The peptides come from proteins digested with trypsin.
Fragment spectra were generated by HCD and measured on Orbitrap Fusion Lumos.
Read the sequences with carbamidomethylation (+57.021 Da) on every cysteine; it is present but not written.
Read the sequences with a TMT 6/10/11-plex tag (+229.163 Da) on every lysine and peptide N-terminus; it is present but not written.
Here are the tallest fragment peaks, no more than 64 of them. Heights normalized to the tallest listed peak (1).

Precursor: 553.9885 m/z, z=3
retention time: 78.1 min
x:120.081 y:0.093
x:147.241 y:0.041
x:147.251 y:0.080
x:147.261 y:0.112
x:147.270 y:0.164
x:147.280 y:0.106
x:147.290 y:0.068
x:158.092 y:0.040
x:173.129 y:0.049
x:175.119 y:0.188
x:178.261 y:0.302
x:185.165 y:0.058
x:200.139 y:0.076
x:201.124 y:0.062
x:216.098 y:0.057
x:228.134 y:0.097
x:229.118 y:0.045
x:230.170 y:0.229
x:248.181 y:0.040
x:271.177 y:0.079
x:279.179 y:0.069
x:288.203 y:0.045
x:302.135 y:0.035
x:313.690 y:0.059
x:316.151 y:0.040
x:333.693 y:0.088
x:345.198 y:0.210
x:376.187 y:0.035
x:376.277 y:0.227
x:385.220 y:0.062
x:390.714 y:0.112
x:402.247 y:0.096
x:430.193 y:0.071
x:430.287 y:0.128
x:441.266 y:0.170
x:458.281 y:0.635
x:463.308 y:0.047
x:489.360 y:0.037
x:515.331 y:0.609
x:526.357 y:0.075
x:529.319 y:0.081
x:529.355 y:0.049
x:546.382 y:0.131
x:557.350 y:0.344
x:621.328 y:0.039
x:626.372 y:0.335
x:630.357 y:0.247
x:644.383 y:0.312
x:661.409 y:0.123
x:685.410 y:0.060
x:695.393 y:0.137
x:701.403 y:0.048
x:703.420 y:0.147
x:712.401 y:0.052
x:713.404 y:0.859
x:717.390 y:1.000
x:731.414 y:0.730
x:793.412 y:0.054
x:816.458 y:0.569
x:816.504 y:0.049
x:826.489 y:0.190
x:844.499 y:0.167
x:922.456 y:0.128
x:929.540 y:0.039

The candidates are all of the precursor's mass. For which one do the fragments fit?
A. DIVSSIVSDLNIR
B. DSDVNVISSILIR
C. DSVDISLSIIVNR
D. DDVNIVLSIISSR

Choose A, DIVSSIVSDLNIR.

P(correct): 99%
Fragment ions: y6 = 717.390; b5-H2O = 713.404; b5 = 731.414; b2 = 458.281; y4 = 515.331; y7 = 816.458; b3 = 557.350; b4-H2O = 626.372; b4 = 644.383; y5 = 630.357; intact tag = 230.170; b1 = 345.198; b6-H2O = 826.489; y1 = 175.119; b6 = 844.499; a5 = 703.420; a2 = 430.287; int LN = 228.134; y3 = 402.247; y2-NH3 = 271.177; int LN-CO = 200.139; int SDLN = 430.193; int SI = 201.124; y3-NH3 = 385.220; int SI-CO = 173.129; a6 = 816.504; a3 = 529.355; int DL = 229.118; y2 = 288.203; y1-NH3 = 158.092; int SDL = 316.151; y8 = 929.540; int VSD = 302.135